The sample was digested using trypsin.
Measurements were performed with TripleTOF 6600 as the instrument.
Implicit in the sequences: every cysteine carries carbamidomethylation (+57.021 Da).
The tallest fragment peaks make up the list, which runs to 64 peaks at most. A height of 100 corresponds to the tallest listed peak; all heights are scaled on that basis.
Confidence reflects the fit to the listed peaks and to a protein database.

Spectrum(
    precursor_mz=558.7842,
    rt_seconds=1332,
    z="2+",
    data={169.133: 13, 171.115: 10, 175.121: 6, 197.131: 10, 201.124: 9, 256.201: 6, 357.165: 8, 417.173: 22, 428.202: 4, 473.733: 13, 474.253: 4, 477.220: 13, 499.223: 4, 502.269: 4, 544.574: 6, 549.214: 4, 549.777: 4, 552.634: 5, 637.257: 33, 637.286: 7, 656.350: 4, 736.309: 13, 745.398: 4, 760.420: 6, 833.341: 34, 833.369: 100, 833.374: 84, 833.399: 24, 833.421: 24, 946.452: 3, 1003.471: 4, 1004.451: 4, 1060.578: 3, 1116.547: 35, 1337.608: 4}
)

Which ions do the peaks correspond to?
171.115 (b2), 175.121 (y1), 256.201 (a3), 473.733 (y8²⁺), 477.220 (y4), 549.777 (p-H2O²⁺), 637.257 (y5), 736.309 (y6), 833.374 (y7), 946.452 (y8), 1003.471 (y9)

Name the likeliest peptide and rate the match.
1. LGIPVCAACR	0.99

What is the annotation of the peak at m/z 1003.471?
You are looking at y9 at m/z 1003.471, which corresponds to the last 9 residues (GIPVCAACR), charge 1+.

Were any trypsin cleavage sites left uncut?
None present.

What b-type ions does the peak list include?
b2.

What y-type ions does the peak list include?
y1, y4, y5, y6, y7, y8 and y9.